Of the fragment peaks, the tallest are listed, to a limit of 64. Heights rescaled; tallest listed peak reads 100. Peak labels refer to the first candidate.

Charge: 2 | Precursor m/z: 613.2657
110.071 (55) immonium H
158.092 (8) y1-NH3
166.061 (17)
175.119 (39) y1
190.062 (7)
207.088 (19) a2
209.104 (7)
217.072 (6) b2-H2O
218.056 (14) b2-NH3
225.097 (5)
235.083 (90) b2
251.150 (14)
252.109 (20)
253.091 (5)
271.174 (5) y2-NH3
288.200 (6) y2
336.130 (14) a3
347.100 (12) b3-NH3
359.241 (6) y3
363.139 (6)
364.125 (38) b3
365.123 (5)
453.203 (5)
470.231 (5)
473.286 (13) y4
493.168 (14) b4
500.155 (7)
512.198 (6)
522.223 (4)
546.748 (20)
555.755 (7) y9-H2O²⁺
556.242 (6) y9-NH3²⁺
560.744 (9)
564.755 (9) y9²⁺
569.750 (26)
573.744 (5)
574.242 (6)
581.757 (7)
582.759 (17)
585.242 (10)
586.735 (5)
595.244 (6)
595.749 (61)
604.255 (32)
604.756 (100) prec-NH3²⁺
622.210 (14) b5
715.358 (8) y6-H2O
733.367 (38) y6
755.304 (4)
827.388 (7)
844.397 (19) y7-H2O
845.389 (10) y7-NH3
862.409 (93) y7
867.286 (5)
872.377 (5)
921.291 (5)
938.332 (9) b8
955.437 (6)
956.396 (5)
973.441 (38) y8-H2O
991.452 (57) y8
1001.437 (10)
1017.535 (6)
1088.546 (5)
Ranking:
1) N(-17.03)HEEEMNALR, 85%
2) another sequence or form, 15%
Precursor mass error: -2.0 ppm; Matched intensity: 67%; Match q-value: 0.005; Observed mass: 1224.517 Da; Order not shown by the fragments: none

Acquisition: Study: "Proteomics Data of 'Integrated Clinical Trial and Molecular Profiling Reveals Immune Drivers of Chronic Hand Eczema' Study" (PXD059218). The origin of the sample is Homo sapiens. Experimental condition: material: skin. Peptides were produced with trypsin as the protease. Measured on Orbitrap Exploris 480 (HCD).